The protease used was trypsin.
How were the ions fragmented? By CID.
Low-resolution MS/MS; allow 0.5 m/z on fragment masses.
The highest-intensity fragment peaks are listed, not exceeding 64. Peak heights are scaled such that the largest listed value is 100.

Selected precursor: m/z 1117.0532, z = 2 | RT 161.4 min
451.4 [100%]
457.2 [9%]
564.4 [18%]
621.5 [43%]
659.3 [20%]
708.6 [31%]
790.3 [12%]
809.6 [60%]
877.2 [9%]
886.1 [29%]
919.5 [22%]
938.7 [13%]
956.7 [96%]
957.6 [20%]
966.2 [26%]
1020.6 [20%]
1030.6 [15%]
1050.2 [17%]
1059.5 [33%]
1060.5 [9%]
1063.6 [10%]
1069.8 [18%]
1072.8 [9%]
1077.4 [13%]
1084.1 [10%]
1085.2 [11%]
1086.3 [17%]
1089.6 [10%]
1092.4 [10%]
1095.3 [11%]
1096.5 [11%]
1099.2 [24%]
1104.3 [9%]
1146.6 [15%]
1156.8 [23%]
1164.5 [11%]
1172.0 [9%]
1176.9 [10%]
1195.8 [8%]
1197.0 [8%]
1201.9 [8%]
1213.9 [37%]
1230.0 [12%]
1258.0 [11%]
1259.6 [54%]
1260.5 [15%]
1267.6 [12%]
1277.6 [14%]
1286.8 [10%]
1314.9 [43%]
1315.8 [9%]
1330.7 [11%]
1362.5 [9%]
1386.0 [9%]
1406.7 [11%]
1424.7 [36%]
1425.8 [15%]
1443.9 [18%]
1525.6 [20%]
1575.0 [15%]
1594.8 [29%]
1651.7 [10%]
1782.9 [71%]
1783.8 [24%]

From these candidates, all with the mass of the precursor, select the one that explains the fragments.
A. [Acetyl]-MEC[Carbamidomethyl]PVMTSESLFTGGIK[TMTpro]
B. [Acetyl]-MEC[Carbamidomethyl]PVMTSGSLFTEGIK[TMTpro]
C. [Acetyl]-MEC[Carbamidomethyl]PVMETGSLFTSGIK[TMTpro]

Candidate C, [Acetyl]-MEC[Carbamidomethyl]PVMETGSLFTSGIK[TMTpro].

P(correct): 99%
Peak identities:
  451.4 y1
  564.4 y2
  621.5 y3
  659.3 b5
  708.6 y4
  790.3 b6
  809.6 y5
  886.1 y14++
  919.5 b7
  938.7 y6-H2O
  956.7 y6
  957.6 y6 M+1
  966.2 y15++
  1020.6 b8
  1030.6 y16++
  1059.5 b9-H2O
  1060.5 b9-H2O M+1
  1069.8 y7
  1077.4 b9
  1146.6 b10-H2O
  1156.8 y8
  1164.5 b10
  1195.8 y9-H2O
  1213.9 y9
  1259.6 b11-H2O
  1260.5 b11-H2O M+1
  1277.6 b11
  1314.9 y10
  1315.8 y10 M+1
  1406.7 b12-H2O
  1424.7 b12
  1425.8 b12 M+1
  1443.9 y11
  1525.6 b13
  1575.0 y12
  1594.8 b14-H2O
  1651.7 b15-H2O
  1782.9 b16
  1783.8 b16 M+1